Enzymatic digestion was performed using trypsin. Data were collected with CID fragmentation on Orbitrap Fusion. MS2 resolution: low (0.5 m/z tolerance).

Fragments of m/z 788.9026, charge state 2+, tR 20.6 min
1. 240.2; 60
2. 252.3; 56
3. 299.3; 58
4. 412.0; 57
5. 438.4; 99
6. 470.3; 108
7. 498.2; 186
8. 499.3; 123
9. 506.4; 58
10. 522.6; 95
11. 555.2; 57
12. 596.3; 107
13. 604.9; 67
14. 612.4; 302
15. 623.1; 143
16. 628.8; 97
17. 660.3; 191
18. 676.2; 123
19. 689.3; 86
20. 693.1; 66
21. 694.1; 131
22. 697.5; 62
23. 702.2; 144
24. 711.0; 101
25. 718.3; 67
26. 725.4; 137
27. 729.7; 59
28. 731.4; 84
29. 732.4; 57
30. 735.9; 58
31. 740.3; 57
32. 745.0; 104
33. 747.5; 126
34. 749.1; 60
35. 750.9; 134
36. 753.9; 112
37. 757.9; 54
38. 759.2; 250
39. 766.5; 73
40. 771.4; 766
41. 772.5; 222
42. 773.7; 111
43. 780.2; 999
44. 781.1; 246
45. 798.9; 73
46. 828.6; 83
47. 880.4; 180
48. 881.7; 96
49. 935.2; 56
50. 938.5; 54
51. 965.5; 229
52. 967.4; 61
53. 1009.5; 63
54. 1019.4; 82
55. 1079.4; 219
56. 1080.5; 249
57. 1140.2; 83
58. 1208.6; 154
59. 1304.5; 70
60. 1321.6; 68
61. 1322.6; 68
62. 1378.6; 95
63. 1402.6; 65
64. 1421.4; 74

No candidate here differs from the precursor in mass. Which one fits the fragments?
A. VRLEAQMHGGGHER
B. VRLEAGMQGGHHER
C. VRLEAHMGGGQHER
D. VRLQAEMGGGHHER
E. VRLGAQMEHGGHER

VRLEAQMHGGGHER, labeled A. Matched b and y fragment ions: 14 for A, 7 for B, 8 for C, 11 for D and 9 for E.

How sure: high, 99%
Annotation: y5 555.2 | y6 +G 612.4 | y7 +H 749.1 | y8 +M 880.4 | y11 +EAQ 1208.6 | y11²⁺ 604.9 | y12 +L 1321.6 | b6 697.5 | b7 +M 828.6 | b8 +H 965.5 | b13 1402.6 | y7-H2O 731.4 | y12-NH3 1304.5 | a4 470.3 | y4 or b4 498.2 | y10 or b10 1079.4 | parent-H2O²⁺ 780.2 | y12 isotope 1322.6